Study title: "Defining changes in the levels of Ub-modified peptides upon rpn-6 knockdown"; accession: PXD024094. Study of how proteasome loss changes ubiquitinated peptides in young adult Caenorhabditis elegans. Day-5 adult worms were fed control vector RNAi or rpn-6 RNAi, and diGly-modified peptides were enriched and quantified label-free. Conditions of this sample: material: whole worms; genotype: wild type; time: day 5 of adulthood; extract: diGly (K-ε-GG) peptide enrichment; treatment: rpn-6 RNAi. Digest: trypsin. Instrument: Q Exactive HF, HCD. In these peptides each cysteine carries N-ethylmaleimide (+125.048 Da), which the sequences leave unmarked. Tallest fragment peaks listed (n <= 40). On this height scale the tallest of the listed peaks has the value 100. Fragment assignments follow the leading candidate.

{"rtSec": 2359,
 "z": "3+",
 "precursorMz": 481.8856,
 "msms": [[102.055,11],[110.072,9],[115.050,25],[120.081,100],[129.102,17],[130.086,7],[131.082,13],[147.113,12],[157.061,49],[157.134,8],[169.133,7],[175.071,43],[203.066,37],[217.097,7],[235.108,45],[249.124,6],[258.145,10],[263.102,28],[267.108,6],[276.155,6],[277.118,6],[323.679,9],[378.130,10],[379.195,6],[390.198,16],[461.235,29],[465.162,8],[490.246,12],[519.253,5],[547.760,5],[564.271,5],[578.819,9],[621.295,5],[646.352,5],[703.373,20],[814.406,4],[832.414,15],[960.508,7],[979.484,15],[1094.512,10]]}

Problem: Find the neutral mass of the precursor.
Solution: 1442.635 Da, the result of (m/z minus 1.00728) times 3.

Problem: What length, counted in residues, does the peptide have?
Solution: Its length is 11 residues.

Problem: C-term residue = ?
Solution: K, lysine.

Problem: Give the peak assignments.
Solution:
mz,ion
147.113,y1 +K
276.155,y2 +E
390.198,y3 +N
461.235,y4 +A
703.373,y5 +K[+114.0429]
832.414,y6 +E
979.484,y7 +F
490.246,y7²⁺
1094.512,y8 +D
547.760,y8²⁺
621.295,y9²⁺ +F
203.066,b2 +SD
465.162,b4 +FD
129.102,y1-H2O
130.086,y1-NH3
258.145,y2-H2O
814.406,y6-H2O
175.071,a2
235.108,int DF-CO
249.124,int FE-CO
263.102,int DF
277.118,int FE
378.130,int DFD
519.253,int FEK[+114.0429]
102.055,Imm-E
120.081,Imm-F

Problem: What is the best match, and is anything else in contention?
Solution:
* SDFDFEK[+114.0429]ANEK, probability 99%

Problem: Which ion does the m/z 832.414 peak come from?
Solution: That peak, m/z 832.414, is y6: the last 6 residues (EKANEK), charge 1+.

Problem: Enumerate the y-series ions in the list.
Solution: y1, y2, y3, y4, y5, y6, y7, y8 and y9.

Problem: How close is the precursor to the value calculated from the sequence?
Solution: The calculated m/z equals 481.8844; accordingly, the error equals +2.5 ppm.